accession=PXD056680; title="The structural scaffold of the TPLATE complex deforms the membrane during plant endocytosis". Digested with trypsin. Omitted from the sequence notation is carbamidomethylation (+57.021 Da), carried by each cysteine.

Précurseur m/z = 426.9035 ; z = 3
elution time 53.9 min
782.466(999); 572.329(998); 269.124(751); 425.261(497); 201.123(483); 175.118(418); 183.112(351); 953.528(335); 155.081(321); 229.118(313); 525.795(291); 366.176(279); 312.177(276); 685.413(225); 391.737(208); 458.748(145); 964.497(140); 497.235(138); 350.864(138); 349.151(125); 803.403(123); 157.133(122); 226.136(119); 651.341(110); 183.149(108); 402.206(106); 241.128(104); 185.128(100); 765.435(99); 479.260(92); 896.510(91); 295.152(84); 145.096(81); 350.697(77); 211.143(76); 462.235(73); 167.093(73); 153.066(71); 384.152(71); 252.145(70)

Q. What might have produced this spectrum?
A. LDPGNPLFLHR
Chance of being right: 99%

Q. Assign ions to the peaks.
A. PG internal 155.081 | y1 175.118 | PL-28 internal 183.149 | a2 201.123 | PL internal 211.143 | b2 229.118 | PGN internal 269.124 | y2-17 295.152 | y2 312.177 | y9^3 350.864 | PGNP internal 366.176 | DPGN internal 384.152 | y6^2 391.737 | y3 425.261 | PGNPL internal 479.260 | b5 497.235 | y9^2 525.795 | y4 572.329 | y5 685.413 | y6-17 765.435 | y6 782.466 | y7 896.510 | y8 953.528